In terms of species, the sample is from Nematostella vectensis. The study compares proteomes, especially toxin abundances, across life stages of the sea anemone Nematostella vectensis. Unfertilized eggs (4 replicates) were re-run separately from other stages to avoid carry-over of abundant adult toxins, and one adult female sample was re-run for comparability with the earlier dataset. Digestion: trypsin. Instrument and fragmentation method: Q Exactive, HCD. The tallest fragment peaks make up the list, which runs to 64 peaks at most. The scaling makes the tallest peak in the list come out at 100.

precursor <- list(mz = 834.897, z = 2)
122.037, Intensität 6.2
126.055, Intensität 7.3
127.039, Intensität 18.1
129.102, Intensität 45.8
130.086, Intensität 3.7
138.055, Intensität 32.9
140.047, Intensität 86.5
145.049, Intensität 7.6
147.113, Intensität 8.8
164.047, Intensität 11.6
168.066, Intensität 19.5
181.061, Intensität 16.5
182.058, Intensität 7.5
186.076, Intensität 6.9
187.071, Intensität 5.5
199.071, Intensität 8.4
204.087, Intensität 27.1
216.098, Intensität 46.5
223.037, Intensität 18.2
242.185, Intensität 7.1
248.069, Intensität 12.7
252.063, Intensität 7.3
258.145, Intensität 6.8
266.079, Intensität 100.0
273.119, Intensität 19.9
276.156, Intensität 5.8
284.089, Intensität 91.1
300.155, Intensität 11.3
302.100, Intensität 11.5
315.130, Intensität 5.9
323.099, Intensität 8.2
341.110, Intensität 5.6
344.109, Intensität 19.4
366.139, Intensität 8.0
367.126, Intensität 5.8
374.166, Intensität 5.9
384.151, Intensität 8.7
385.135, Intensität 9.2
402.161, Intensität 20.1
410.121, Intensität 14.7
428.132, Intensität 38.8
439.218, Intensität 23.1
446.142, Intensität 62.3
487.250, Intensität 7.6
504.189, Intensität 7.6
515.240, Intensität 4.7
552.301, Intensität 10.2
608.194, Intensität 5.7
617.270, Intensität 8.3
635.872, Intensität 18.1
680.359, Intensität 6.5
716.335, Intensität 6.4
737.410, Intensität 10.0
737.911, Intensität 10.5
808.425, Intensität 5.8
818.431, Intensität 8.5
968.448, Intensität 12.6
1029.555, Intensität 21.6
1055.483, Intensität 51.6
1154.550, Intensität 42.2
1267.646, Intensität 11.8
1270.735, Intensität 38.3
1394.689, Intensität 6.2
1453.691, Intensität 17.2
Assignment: SQGEIVSC[Carbamidomethyl]QQIYEK (almost certain, 99%)
PTMs: carbamidomethylation on C8
Molecular formula: C70H113N19O26S
Calculated mass: 1667.7825 Da
Organism: Nematostella vectensis
Annotated peaks:
y1-H2O: 129.102
y1-NH3: 130.086
y1: 147.113
b2-NH3: 199.071
b2: 216.098
y2-H2O: 258.145
b3: 273.119
y2: 276.156
internal-GEI: 300.155
internal-QGE: 315.130
a4: 374.166
b4-H2O: 384.151
b4-NH3: 385.135
b4: 402.161
y3: 439.218
a5: 487.250
internal-SC[Carbamidomethyl]QQ: 504.189
b5: 515.240
y4: 552.301
y5: 680.359
y6: 808.425
y7: 968.448
y8: 1055.483
y9: 1154.550
y10: 1267.646
y12: 1453.691